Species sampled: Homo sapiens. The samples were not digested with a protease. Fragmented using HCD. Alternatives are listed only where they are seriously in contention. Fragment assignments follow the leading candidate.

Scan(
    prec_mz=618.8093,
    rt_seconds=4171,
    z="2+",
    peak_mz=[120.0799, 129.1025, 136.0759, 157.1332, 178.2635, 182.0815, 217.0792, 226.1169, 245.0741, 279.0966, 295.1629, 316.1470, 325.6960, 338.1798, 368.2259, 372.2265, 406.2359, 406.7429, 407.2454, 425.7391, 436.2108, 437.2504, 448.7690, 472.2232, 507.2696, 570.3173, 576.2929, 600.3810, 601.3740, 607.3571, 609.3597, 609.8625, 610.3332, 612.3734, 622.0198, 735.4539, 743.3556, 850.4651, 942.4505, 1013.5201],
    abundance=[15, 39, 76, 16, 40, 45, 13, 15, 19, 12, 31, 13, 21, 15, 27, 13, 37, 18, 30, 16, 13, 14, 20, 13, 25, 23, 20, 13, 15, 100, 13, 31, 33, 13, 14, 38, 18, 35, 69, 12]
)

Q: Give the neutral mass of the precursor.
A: Neutral mass: 1235.604 Da; formula: (m/z − 1.00728) × 2.

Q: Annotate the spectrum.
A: y5 at 607.36 | immonium Y at 136.08 | b8 at 942.45 | y1 at 182.08 | y2 at 295.16 | b2 at 245.07 | b6 at 743.36 | a2 at 217.08 | b7^2 at 436.21

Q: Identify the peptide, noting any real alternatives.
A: DEQKELQALY
Match probability: 0.99

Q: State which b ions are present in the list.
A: b2, b6, b7 and b8.